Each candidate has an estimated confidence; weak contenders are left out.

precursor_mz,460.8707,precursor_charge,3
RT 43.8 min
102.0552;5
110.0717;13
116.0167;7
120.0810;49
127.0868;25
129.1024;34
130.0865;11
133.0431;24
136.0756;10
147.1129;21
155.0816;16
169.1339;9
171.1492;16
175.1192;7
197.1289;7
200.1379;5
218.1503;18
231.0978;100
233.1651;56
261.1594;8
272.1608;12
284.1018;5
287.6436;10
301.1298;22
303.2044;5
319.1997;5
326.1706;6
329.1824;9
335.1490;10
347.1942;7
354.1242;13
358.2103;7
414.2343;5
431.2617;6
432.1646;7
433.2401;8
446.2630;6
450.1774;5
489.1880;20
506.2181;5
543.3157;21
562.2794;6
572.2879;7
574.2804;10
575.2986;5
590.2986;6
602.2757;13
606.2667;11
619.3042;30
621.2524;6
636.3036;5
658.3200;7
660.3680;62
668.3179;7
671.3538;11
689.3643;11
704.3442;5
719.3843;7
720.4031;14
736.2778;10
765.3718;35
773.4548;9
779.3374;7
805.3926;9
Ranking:
1. FHM(+15.99)GIC(+57.02)GENTAK (70%)
2. FH(+15.99)MGIC(+57.02)GENTAK (30%)
Too few site-determining ions to place the modification firmly.
Precursor neutral mass: 1379.590 Da
Marked peaks for the first candidate: y1 147.1129 | y2 218.1503 | y3 319.1997 | y4 433.2401 | y5 562.2794 | y6 619.3042 | y7 779.3374 | b3 432.1646 | b4 489.1880 | b5 602.2757 | y1-18 129.1024 | y1-17 130.0865 | y2-18 200.1379 | a5 574.2804 | imm E 102.0552 | imm H 110.0717 | imm F 120.0810 | imm C(cam) 133.0431

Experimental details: The biological material was derived from Dreissena rostriformis bugensis. Peptides were generated by digestion with trypsin. Mass spectrometer used: Q Exactive HF-X.